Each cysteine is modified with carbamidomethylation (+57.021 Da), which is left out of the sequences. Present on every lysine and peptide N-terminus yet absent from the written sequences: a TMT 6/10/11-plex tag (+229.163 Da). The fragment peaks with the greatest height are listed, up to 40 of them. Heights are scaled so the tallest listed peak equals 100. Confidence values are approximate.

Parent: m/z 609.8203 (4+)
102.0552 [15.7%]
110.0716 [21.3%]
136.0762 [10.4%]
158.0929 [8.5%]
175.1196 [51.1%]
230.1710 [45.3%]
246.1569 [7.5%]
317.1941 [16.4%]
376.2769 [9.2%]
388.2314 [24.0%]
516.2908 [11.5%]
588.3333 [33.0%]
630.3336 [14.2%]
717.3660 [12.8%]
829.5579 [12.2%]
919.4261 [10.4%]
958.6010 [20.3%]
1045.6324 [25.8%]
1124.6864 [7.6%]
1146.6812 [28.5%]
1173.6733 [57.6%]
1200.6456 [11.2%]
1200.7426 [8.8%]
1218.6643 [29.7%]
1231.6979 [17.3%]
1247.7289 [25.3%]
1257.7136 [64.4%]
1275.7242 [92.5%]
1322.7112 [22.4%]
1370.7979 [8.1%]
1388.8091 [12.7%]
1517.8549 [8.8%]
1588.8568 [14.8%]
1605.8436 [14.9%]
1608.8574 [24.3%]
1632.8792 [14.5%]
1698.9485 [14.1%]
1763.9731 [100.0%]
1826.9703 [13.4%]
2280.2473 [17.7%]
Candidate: KIEESETIEDSSNQAAAR - almost certain, 99%
Theoretical neutral mass: 2435.2546 Da; Cleavages seen: 14 of 17; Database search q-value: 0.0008; Protein match: Oxidation resistance protein 1 (OXR1, Q8N573); Residues: 633-650; Observed mass: 2435.252 Da; Order not fixed by the main ion series: K1-E3, E6-T7
Interpreted peaks: 175.1196 y1, 246.1569 y2, 317.1941 y3, 388.2314 y4, 516.2908 y5, 630.3336 y6, 717.3660 y7, 919.4261 y9, 829.5579 b3, 958.6010 b4, 1045.6324 b5, 1275.7242 b7, 1388.8091 b8, 1517.8549 b9, 1632.8792 b10, 158.0929 y1-NH3, 1257.7136 b7-H2O, 1370.7979 b8-H2O, 1247.7289 a7, 102.0552 imm E, 230.1710 whole tag

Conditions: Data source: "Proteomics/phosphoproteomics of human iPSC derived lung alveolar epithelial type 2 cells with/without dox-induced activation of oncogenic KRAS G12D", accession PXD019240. Taxonomy: Homo sapiens. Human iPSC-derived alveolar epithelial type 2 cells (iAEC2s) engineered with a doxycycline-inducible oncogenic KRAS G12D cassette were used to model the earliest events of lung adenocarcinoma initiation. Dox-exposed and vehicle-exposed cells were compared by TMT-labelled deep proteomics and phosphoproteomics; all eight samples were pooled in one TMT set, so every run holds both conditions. Sample conditions: strain: iPSC line with NKX2-1 GFP and SFTPC tdTomato reporters; material: iPSC-derived alveolar epithelial type 2 cells; genotype: doxycycline-inducible KRAS G12D in AAVS1; extract: whole proteome; tmt mix: doxycycline vs vehicle. Protein digestion was performed with trypsin. MS used: Q Exactive HF-X. Where isotope peaks gave a fragment's charge, it was converted to its singly charged m/z.